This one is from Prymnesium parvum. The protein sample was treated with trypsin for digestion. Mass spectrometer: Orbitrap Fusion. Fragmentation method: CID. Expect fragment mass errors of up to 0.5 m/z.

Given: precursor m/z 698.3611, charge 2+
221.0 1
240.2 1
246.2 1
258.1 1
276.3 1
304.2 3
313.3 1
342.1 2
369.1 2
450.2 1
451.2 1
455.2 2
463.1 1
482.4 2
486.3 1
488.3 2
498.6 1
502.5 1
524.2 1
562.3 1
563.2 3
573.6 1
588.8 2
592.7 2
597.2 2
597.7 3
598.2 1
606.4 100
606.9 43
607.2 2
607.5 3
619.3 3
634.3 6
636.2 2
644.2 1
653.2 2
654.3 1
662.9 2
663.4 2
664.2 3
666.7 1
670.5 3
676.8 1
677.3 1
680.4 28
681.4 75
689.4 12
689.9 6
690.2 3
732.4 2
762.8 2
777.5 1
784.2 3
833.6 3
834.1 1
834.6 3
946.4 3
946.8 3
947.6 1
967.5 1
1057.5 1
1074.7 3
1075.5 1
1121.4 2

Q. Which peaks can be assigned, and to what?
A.
  304.2 b3-H2O
  563.2 b5
  606.4 y11²⁺
  619.3 y6
  664.2 b6
  689.4 p-H2O²⁺
  833.6 y8
  834.6 b8
  946.4 y9
  1074.7 y10
  1075.5 y10 isotope

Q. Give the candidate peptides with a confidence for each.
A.
* SPHQITIGTANEK, very high